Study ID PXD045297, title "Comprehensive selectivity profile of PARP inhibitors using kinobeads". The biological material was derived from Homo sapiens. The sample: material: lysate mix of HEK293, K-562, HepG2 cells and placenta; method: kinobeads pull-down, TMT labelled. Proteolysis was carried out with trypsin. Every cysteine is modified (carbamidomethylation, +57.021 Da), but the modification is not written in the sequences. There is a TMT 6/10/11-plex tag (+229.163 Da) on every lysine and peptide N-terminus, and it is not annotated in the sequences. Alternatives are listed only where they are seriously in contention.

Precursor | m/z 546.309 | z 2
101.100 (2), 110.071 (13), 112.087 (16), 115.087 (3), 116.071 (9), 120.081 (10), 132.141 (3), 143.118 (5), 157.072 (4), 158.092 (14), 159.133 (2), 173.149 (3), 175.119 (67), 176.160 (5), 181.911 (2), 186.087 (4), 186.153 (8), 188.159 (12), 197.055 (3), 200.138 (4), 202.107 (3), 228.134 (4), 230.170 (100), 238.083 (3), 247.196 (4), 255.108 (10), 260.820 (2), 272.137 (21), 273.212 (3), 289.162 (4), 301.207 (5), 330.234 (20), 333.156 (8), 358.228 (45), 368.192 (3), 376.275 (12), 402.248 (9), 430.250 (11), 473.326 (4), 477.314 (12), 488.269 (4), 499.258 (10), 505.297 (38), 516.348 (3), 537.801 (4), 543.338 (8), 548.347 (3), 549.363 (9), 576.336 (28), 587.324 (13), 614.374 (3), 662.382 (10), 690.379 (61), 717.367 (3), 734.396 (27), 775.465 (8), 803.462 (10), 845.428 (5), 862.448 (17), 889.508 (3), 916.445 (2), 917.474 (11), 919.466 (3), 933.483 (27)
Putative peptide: QFANLNR
Confidence in the match: fairly high, 95%
Modified residues: only the fixed ones
Calculated monoisotopic mass: 1090.6086 Da
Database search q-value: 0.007
Source protein: Focal adhesion kinase 1 (PTK2, Q05397)
Location: 230-236
Species: Homo sapiens
Fragment matches:
230.17	intact tag
175.12	y1
690.38	b4
358.23	b1
505.30	b2
576.34	b3
734.40	y6
272.14	y2-17
330.23	a1
112.09	imm(R-17)
158.09	y1-17
587.32	y5
120.08	imm(F)
803.46	b5
662.38	a4
499.26	y4-17
402.25	y3
333.16	internal FAN
775.47	a5
228.13	internal NL
537.80	p-17^2+
186.09	internal AN
200.14	internal NL-28
289.16	y2
488.27	b2-17
717.37	y6-17